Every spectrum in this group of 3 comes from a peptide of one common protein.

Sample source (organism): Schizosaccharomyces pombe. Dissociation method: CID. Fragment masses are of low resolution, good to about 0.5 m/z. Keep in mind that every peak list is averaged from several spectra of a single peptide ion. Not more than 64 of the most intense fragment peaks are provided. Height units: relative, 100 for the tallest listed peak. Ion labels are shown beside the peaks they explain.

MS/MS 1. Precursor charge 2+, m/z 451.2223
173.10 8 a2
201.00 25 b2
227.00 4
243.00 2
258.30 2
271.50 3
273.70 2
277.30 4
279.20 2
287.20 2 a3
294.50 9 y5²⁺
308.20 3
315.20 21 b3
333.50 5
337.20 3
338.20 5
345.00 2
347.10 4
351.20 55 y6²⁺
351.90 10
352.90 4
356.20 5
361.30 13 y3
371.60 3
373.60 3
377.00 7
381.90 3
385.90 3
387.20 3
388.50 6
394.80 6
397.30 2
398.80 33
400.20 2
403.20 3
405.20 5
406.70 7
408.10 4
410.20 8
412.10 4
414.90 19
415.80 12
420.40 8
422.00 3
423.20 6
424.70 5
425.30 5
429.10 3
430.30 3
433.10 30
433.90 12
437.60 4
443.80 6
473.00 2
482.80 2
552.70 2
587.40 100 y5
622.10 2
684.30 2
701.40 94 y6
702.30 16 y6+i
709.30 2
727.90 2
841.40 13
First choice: AENPESVR (prob. 99%)

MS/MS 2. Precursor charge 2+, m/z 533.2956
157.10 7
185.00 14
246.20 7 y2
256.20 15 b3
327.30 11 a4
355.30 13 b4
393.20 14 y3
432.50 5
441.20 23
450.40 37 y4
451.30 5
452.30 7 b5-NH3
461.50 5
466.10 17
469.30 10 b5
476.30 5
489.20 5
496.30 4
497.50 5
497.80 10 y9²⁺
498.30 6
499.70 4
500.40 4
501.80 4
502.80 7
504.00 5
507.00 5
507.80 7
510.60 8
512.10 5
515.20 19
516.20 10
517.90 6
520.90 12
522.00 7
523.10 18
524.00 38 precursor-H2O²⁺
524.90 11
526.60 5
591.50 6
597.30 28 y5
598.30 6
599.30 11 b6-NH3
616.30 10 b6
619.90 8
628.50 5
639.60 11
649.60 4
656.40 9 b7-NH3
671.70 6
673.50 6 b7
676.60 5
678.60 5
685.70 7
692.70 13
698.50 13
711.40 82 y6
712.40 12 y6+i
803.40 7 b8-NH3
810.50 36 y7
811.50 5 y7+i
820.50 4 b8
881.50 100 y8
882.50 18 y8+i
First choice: AIAVNFGFAR (prob. 99%)

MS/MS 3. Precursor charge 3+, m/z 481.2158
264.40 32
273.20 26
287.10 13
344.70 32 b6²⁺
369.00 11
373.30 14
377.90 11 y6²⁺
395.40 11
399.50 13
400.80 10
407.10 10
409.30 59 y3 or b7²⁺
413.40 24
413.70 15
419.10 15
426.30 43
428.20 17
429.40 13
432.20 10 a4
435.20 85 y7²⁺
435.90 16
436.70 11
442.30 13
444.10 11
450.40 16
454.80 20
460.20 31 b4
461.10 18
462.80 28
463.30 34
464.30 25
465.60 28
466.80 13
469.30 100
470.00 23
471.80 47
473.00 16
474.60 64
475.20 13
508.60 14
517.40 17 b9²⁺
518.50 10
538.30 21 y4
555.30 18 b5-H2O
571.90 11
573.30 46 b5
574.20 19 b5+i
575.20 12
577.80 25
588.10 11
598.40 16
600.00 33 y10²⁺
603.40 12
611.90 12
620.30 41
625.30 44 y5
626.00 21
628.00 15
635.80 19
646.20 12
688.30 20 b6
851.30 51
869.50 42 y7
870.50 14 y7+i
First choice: DKDTIDESEFDK (prob. 99%)

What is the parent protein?
Probable glutamine--tRNA ligase (qrs1, Q9Y7Y8).

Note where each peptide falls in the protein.
DKDTIDESEFDK (103-114), AIAVNFGFAR (282-291), AENPESVR (766-773).

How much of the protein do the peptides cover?
The covered part amounts to 30 of 811 residues (4%).